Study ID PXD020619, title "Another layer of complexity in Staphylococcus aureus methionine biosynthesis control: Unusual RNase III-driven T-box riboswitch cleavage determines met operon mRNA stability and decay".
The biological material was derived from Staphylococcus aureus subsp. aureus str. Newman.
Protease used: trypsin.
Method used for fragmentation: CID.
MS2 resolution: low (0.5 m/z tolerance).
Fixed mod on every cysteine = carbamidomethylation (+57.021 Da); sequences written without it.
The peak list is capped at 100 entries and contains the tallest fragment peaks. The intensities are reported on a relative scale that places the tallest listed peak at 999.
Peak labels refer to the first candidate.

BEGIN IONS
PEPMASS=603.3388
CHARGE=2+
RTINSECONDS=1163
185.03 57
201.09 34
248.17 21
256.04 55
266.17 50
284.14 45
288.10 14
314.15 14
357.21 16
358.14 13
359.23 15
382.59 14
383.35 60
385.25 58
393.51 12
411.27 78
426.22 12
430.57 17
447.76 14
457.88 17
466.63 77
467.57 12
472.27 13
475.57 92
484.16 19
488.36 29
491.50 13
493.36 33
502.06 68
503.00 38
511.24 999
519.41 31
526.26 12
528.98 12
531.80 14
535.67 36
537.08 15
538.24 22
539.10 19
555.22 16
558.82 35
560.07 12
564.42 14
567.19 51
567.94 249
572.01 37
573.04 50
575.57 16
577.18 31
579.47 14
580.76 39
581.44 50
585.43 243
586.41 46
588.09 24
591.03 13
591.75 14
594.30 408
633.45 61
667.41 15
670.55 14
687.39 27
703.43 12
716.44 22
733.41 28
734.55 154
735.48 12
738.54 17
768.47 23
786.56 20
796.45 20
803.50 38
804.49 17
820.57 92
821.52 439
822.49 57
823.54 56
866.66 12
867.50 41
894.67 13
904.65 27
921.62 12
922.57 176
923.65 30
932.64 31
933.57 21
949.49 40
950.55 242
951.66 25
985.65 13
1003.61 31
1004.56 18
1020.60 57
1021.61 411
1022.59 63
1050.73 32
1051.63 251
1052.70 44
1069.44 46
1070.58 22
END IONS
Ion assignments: 266.17: y2-H2O+, 284.14: y2+, 383.35: y3+, 385.25: b4+, 411.27: y7++, 475.57: y8++, 511.24: y9++, 519.41: y4+, 567.94: y10++, 594.30: parent-H2O++, 633.45: y5+, 687.39: b7+, 716.44: y6-H2O+, 734.55: y6+, 735.48: y6+ isotope, 803.50: y7-H2O+, 821.52: y7+, 822.49: y7+ isotope, 823.54: b8+, 922.57: b9+, 923.65: b9+ isotope, 932.64: y8-H2O+, 950.55: y8+, 951.66: y8+ isotope, 1003.61: y9-H2O+, 1021.61: y9+, 1022.59: y9+ isotope, 1051.63: b10+, 1052.70: b10+ isotope
What it could be:
1. ALAESTNK[Label:13C(6)15N(2)]VEK[Label:13C(6)15N(2)] | 99%
Elemental formula: C38[13C]12H88N10[15N]4O19 | Calculated mass: 1204.6634 Da | Precursor error: -0.3 ppm | Backbone bonds with an ion: 10 of 10 | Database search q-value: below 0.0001 | Species: Staphylococcus aureus | Observed mass: 1204.663 Da